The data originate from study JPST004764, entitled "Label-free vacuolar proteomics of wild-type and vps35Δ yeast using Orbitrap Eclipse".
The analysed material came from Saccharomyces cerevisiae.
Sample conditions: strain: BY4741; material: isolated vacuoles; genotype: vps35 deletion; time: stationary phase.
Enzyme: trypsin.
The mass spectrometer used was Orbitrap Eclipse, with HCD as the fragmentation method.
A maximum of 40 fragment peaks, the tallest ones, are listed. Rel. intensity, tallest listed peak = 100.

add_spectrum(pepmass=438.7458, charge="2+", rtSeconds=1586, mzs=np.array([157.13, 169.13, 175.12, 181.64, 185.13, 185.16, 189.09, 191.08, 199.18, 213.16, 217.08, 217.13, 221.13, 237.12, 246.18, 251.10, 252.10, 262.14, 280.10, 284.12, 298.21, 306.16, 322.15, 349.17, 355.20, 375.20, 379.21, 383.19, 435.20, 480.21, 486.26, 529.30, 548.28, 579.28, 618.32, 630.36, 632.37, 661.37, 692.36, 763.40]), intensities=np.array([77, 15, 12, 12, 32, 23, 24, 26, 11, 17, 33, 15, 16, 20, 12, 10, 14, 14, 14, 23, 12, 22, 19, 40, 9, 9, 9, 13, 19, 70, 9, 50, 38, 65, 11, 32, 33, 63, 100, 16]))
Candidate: ALLVMSDK
Estimated confidence: very strong
Lower-ranked matches: none close
Modifications: none | Theoretical neutral mass: 875.4786 Da | Intensity explained: 39% | Bond coverage: 5 of 7 | Protein match: Fumarate reductase 2 (OSM1, P21375) | Position in protein: 344-351 | Neutral mass: 875.477 Da
Assignments:
157.13 a2+
185.13 b2+
262.14 y2+
298.21 b3+
349.17 y3+
480.21 y4+
579.28 y5+
692.36 y6+